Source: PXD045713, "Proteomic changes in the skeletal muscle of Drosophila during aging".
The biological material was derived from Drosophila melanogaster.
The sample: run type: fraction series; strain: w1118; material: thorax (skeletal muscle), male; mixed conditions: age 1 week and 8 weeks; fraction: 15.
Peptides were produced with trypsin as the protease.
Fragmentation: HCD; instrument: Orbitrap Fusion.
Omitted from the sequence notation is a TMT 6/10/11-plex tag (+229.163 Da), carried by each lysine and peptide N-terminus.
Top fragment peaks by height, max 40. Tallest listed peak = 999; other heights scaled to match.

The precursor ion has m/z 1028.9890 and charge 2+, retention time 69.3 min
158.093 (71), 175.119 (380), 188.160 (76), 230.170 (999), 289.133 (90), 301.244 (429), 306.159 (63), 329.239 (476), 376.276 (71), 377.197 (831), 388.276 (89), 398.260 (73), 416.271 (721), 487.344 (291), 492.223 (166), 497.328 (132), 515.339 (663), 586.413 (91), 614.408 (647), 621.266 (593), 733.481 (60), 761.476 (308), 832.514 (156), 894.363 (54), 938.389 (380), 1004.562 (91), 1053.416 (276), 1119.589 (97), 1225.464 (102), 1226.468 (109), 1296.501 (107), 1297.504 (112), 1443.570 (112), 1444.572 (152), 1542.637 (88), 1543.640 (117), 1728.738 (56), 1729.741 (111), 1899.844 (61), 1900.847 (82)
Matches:
1) VSVVFAGDDTTDEDAMR | near certain
PTMs: only the fixed ones
Monoisotopic mass: 2055.9622 Da
Mass error: +0.6 ppm
Cleavages seen: 13 of 16
Protein match: Trehalose 6-phosphate phosphatase (Tpp, C9QPE7)
Protein positions: 236-252
Protein's organism: Drosophila melanogaster
Observed mass: 2055.963 Da
Order not shown by the fragments: G7-D8, T10-D12
What each peak is:
158.093  y1-NH3
175.119  y1
230.170  intact tag
289.133  y2-NH3
301.244  a1
306.159  y2
329.239  b1
377.197  y3
388.276  a2
398.260  b2-H2O
416.271  b2
487.344  a3
492.223  y4
497.328  b3-H2O
515.339  b3
586.413  a4
614.408  b4
621.266  y5
733.481  a5
761.476  b5
832.514  b6
938.389  y8
1004.562  b8
1053.416  y9
1119.589  b9
1225.464  y11
1226.468  y11+i
1296.501  y12
1297.504  y12+i
1443.570  y13
1444.572  y13+i
1542.637  y14
1543.640  y14+i
1728.738  y16
1729.741  y16+i